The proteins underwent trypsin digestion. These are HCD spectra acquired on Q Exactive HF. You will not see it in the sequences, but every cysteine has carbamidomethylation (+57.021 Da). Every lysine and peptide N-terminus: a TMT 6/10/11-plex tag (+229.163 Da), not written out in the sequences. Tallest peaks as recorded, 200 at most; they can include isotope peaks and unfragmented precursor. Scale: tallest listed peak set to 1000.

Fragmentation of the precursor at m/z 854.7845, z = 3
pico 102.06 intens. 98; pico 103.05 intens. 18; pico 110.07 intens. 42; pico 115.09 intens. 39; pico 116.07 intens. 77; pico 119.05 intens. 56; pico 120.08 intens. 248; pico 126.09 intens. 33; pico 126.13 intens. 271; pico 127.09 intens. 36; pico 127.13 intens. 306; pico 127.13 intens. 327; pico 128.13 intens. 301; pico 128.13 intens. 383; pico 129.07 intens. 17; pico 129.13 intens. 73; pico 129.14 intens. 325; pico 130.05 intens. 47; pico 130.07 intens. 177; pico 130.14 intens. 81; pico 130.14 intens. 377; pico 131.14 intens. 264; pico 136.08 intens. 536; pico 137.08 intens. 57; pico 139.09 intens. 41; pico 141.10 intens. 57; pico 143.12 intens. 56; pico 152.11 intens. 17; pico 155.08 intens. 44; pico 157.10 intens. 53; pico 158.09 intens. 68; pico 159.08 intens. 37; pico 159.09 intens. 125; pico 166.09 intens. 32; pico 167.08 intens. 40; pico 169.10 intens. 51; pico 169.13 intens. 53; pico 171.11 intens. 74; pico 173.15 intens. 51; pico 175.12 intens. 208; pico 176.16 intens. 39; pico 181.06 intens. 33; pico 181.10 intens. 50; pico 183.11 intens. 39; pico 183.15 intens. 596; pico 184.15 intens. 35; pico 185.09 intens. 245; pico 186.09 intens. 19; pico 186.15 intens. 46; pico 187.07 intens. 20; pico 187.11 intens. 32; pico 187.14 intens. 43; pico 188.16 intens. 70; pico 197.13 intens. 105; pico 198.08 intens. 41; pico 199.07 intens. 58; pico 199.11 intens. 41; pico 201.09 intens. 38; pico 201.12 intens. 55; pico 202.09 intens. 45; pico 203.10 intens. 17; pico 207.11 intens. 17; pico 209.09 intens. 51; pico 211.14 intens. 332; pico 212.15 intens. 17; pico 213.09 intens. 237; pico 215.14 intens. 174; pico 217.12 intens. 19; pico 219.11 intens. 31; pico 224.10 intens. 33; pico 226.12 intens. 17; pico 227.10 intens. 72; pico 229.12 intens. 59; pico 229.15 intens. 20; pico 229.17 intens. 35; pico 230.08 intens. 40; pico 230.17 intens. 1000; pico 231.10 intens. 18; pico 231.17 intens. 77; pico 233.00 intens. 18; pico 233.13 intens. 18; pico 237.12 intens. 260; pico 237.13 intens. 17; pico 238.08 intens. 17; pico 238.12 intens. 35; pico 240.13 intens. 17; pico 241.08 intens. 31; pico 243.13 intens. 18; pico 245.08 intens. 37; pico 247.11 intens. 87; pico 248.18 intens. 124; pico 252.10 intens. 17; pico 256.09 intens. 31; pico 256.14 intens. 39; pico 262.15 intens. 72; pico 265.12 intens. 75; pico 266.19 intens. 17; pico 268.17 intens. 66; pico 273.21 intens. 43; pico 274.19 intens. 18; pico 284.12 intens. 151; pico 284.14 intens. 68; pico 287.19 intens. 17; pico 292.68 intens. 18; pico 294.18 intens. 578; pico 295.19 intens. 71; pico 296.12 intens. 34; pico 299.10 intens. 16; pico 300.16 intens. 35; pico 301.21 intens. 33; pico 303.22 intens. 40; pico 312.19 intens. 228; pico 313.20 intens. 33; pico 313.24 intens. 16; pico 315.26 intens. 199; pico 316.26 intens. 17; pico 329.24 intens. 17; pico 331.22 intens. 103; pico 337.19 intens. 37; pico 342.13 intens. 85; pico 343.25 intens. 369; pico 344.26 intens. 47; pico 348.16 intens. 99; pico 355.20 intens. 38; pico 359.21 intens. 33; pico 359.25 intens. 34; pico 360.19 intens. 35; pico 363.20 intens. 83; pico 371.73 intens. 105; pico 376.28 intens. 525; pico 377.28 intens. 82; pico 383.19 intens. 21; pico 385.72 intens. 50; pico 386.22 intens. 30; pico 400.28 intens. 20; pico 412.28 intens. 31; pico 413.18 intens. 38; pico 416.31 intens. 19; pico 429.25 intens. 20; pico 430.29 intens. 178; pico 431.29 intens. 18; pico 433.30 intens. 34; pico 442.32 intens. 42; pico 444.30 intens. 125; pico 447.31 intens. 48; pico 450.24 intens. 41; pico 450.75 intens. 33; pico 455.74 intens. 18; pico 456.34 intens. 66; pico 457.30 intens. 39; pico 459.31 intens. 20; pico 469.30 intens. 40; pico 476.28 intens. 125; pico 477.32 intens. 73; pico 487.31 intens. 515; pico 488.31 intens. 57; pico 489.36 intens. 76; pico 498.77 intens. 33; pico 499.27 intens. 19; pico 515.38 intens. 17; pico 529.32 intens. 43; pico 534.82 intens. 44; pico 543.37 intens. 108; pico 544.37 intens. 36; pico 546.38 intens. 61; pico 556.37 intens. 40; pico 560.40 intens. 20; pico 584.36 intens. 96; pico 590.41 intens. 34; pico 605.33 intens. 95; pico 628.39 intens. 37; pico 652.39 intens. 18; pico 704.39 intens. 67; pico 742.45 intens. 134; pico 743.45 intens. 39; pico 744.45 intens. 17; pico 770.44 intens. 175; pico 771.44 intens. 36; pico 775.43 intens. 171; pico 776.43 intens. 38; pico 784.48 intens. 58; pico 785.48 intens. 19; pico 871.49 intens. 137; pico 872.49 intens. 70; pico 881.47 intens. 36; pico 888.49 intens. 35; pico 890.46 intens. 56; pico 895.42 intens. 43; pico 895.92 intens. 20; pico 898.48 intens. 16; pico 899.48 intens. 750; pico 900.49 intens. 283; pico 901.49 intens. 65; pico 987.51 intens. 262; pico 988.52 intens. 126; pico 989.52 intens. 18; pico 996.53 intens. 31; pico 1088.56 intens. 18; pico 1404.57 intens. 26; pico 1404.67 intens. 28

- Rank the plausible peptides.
  ISGPWEPLTYTTPDAVELTSR
ID confidence: 99%

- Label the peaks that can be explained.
  immonium E 102.06 | reporter 126.13 | reporter 127.13 | reporter 127.13 | reporter 128.13 | reporter 128.13 | reporter 129.13 | reporter 129.14 | reporter 130.14 | reporter 130.14 | reporter 131.14 | immonium Y 136.08 | immonium Y isotope 137.08 | y1-NH3 158.09 | immonium W 159.09 | y1 175.12 | whole tag 230.17 | whole tag isotope 231.17 | y2 262.15 | internal PDA 284.12 | internal PLT-H2O 294.18 | internal PLT-H2O isotope 295.19 | internal TTP 300.16 | internal PLT 312.19 | internal PLT isotope 313.20 | a1 315.26 | a1 isotope 316.26 | b1 343.25 | b1 isotope 344.26 | y3 363.20 | internal PDAV 383.19 | b2-H2O 412.28 | internal PWE 413.18 | b2 430.29 | b2 isotope 431.29 | a3 459.31 | b3-H2O 469.30 | y4 476.28 | b3 487.31 | b3 isotope 488.31 | a4 556.37 | b4 584.36 | y5 605.33 | y6 704.39 | a5 742.45 | a5 isotope 743.45 | a5 2nd isotope 744.45 | b5 770.44 | b5 isotope 771.44 | y7 775.43 | y7 isotope 776.43 | a6 871.49 | a6 isotope 872.49 | b6-H2O 881.47 | y8 890.46 | b6 899.48 | b6 isotope 900.49 | b6 2nd isotope 901.49 | y9 987.51 | y9 isotope 988.52 | y9 2nd isotope 989.52 | b7 996.53 | y10 1088.56

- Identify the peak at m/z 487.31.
  Ion b3 is the peak at m/z 487.31: the first 3 residues (ISG), charge 1+.

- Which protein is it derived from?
  Uncharacterized protein (EMIHUDRAFT_469914, R1CDF0), residues 530 to 550.

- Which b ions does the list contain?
  b1, b2, b3, b4, b5, b6 and b7.